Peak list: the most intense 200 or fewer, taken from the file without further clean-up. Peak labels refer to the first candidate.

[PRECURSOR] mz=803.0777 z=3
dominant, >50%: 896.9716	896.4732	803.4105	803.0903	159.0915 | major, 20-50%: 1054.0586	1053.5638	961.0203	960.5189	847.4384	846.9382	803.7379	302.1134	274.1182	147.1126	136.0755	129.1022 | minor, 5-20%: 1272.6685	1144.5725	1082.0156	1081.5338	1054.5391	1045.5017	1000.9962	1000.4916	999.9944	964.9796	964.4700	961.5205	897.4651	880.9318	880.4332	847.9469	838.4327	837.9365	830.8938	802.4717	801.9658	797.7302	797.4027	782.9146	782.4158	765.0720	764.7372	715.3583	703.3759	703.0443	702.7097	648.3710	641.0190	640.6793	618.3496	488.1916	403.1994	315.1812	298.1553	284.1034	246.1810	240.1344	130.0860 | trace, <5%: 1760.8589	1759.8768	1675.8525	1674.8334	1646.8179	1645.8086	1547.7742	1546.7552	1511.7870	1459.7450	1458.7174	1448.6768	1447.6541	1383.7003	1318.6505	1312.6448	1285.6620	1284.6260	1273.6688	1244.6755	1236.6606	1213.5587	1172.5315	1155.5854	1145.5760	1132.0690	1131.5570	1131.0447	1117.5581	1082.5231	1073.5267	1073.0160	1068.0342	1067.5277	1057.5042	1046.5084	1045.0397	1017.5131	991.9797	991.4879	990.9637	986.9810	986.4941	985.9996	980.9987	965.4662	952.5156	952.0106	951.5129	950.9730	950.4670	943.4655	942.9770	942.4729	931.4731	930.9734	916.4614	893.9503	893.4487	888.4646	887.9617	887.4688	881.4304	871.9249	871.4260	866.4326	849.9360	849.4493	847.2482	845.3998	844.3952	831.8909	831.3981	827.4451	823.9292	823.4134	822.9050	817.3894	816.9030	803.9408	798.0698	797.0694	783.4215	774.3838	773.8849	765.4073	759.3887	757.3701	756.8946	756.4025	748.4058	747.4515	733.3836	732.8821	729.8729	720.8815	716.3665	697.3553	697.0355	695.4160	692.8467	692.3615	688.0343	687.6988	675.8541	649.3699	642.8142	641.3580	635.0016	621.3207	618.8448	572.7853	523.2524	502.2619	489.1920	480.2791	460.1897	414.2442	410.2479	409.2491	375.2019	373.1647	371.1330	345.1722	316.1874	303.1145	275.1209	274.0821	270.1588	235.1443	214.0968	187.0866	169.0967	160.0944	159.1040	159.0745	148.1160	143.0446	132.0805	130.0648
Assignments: 147.1126 y1 +K, 246.1810 y2 +V, 409.2491 y3 +Y, 480.2791 y4 +A, 648.3710 y6 +PA, 747.4515 y7 +V, 951.5129 y9 +GF, 618.3496 y11++ +RQ, 675.8541 y12++ +D, 732.8821 y13++ +N, 782.4158 y14++ +V, 846.9382 y15++ +E, 896.4732 y16++ +V, 960.5189 y17++ +K, 640.6793 y17+++, 1053.5638 y18++ +W, 702.7097 y18+++, 764.7372 y19+++ +W, 302.1134 b2 +DW, 488.1916 b3 +W, 715.3583 b5 +KV, 844.3952 b6 +E, 943.4655 b7 +V, 1057.5042 b8 +N, 1172.5315 b9 +D, 757.3701 b12++ +RQG, 830.8938 b13++ +F, 1759.8768 b14 +V, 880.4332 b14++, 964.4700 b16++ +PA, 999.9944 b17++ +A, 1081.5338 b18++ +Y, 1131.0447 b19++ +V, 129.1022 y1-H2O, 130.0860 y1-NH3, 1674.8334 y15-H2O, 837.9365 y15-H2O++, 887.4688 y16-H2O++, 1045.0397 y18-NH3++, 284.1034 b2-H2O, 697.3553 b5-H2O, 871.4260 b14-H2O++, 991.4879 b17-NH3++, 1073.0160 b18-NH3++, 274.1182 a2, 460.1897 a3, 797.0694 precursor-H2O+++, 797.4027 precursor-NH3+++, 169.0967 PA internal, 240.1344 PAA internal, 315.1812 WK internal, 345.1722 WW-CO internal, 373.1647 WW internal, 403.1994 PAAY internal, 502.2619 PAAYV internal, 136.0755 Y immonium, 159.0915 W immonium, 148.1160 y1 isotope, 160.0944 W immonium isotope, 275.1209 a2 isotope, 303.1145 b2 isotope, 316.1874 WK internal isotope, 489.1920 b3 isotope, 641.0190 y17+++ isotope, 641.3580 y17+++ 2nd isotope, 649.3699 y6 isotope, 703.0443 y18+++ isotope, 703.3759 y18+++ 2nd isotope, 716.3665 b5 isotope, 733.3836 y13++ isotope, 765.0720 y19+++ isotope, 765.4073 y19+++ 2nd isotope, 782.9146 y14++ isotope, 783.4215 y14++ 2nd isotope, 797.7302 precursor-NH3+++ isotope, 798.0698 precursor-NH3+++ 2nd isotope, 831.3981 b13++ isotope, 838.4327 y15-H2O++ isotope, 845.3998 b6 isotope, 847.4384 y15++ isotope, 847.9469 y15++ 2nd isotope, 871.9249 b14-H2O++ isotope, 880.9318 b14++ isotope, 881.4304 b14++ 2nd isotope, 896.9716 y16++ isotope, 897.4651 y16++ 2nd isotope, 952.5156 y9 isotope, 961.0203 y17++ isotope, 961.5205 y17++ 2nd isotope, 964.9796 b16++ isotope, 1000.4916 b17++ isotope, 1000.9962 b17++ 2nd isotope, 1054.0586 y18++ isotope, 1073.5267 b18-NH3++ isotope
ID: DWWKVEVNDRQGFVPAAYVK
Estimated confidence: 99%
Elemental formula: C113H163N29O30
Calculated mass: 2406.2121 Da
Error: -0.3 ppm
Bonds covered: 17 of 19
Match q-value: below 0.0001
Observed mass: 2406.211 Da
Order not fixed by the main ion series: R10-Q11, P15-A16

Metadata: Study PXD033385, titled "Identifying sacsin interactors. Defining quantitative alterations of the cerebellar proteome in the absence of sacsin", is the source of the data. The study's record names Homo sapiens and Mus musculus. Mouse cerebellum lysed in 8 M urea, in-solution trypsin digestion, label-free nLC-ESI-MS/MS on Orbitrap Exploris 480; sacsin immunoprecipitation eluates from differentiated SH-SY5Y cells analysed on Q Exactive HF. Sample details: strain: C57BL/6; material: cerebellum; genotype: Sacs knockout; extract: whole tissue lysate (8 M urea); method: Orbitrap Exploris 480. The protein sample was treated with trypsin for digestion. These are HCD spectra.